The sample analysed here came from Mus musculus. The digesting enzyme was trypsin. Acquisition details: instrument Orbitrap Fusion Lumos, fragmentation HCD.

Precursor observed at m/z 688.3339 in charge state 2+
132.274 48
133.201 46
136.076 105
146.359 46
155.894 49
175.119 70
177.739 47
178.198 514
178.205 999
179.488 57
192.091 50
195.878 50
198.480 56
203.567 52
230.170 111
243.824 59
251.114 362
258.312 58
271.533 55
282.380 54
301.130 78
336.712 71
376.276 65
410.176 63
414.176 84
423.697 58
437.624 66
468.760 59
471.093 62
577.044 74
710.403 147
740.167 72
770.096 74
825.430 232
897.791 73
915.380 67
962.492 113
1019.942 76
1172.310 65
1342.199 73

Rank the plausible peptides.
[+42.0106]-AHYHDNYGK[+229.1629]
Assignment confidence: 0.99
Other contenders: none

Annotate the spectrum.
136.076 → immonium Y
230.170 → cleaved tag
251.114 → b2
376.276 → y1
414.176 → b3
710.403 → y4
825.430 → y5
962.492 → y6

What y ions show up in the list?
y1, y4, y5 and y6.

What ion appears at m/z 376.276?
The peak at m/z 376.276 is y1: the last residue (K), charge 1+.

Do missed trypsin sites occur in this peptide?
Missed sites: 0.

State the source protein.
Uricase (Uox, P25688), residues 2 to 10.